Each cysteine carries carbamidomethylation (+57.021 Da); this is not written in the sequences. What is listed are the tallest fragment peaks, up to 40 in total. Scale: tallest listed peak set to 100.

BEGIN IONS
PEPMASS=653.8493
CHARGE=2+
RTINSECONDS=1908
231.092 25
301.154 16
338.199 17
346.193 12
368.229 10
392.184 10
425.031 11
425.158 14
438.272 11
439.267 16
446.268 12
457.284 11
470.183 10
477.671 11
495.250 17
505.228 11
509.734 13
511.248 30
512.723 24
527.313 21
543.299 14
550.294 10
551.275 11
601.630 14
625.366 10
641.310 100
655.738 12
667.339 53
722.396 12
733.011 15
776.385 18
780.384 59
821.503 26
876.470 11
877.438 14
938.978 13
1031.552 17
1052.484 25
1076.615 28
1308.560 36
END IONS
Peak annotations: 780.384 [y8], 527.313 [b5], 1076.615 [b11], 470.183 [y5-17]
Potential peptides:
1) IATQLPPVAGQPD (weak)

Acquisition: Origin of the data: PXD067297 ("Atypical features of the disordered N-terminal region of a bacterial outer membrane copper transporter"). The sample was obtained from Caulobacter vibrioides NA1000. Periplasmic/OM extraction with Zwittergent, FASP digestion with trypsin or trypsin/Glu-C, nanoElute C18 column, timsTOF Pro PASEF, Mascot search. Conditions of this sample: strain: NA1000; medium: PYE. The protease used was trypsin. Acquired on timsTOF Pro.